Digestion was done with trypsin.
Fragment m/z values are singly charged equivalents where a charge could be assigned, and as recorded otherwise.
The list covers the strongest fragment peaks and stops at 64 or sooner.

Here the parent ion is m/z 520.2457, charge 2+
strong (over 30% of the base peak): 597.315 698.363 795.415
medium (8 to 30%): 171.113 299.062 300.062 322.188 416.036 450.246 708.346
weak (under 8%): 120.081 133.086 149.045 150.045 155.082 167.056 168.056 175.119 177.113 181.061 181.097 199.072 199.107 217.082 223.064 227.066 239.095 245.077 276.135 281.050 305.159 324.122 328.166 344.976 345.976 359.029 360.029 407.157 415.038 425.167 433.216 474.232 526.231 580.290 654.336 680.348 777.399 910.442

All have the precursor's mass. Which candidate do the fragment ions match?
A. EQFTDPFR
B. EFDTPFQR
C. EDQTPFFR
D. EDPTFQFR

D: EDPTFQFR. b and y ions that find a matching peak: 3 for A, 3 for B, 5 for C and 8 for D.

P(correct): 99%
Ion assignments:
* 175.12 = y1
* 322.19 = y2
* 450.25 = y3
* 597.32 = y4
* 698.36 = y5
* 795.42 = y6
* 910.44 = y7
* 245.08 = b2
* 305.16 = y2-NH3
* 433.22 = y3-NH3
* 580.29 = y4-NH3
* 680.35 = y5-H2O
* 777.40 = y6-H2O
* 227.07 = b2-H2O
* 324.12 = b3-H2O
* 425.17 = b4-H2O
* 217.08 = a2
* 171.11 = internal PT-CO
* 181.10 = internal PT-H2O
* 199.11 = internal PT
* 276.14 = internal FQ
* 474.23 = internal PTFQ
* 120.08 = Imm-F